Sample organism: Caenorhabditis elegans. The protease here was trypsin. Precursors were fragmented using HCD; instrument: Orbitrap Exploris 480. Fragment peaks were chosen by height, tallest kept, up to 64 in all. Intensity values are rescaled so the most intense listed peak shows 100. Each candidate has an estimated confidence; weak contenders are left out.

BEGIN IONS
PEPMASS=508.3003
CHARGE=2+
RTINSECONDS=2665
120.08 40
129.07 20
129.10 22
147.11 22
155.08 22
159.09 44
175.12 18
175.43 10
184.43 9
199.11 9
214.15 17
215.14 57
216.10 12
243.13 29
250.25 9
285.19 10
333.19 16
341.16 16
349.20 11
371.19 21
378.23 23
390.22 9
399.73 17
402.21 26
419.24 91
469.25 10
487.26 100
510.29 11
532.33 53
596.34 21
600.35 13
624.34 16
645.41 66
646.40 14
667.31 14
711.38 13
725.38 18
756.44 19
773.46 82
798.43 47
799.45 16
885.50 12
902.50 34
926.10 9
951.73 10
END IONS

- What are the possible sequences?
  {"IEQIIPFR": "99%"}

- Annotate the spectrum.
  {"175.12": "y1+ +R", "419.24": "y3+ +PF", "532.33": "y4+ +I", "645.41": "y5+ +I", "773.46": "y6+ +Q", "902.50": "y7+ +E", "243.13": "b2+ +IE", "371.19": "b3+ +Q", "402.21": "y3-NH3+", "756.44": "y6-NH3+", "215.14": "a2+", "120.08": "immonium F"}

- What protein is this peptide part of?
  Nuclear RNA export factor 2 (nxf-2, Q9XVS8), residues 196 to 203.

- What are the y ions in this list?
  y1, y3, y4, y5, y6 and y7.